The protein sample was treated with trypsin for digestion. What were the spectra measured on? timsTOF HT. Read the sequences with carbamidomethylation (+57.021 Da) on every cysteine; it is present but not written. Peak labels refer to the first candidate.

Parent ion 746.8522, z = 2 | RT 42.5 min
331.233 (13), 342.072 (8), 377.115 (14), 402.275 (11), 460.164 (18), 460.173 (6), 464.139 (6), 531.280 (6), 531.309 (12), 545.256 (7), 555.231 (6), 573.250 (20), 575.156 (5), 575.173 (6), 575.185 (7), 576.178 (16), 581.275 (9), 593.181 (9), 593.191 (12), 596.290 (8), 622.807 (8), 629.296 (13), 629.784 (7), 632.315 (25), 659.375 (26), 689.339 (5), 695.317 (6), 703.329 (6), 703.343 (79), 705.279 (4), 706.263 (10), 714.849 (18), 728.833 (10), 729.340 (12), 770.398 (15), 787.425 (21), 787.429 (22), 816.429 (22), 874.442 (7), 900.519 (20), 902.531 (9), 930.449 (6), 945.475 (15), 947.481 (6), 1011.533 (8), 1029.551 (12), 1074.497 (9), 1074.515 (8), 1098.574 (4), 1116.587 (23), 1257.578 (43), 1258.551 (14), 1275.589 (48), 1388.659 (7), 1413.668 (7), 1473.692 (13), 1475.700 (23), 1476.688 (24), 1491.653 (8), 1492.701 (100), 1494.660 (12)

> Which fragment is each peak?
precursor 1492.701, y6 659.375, y11++ 632.315, y10 1116.587, y7 787.429, y8 900.519, precursor-CH4SO++ 714.849, y7-NH3 770.398, b3 377.115, y3 331.233, y9 1029.551, y5 531.309, b5 593.191, y4 402.275, b6 706.263, y9-H2O 1011.533, b5-H2O 575.173, b4 464.139, y12++ 689.339, y10-H2O 1098.574

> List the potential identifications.
DNM[Oxidation]SEIQQEAAIK
Certainty: 99%
Could also be: none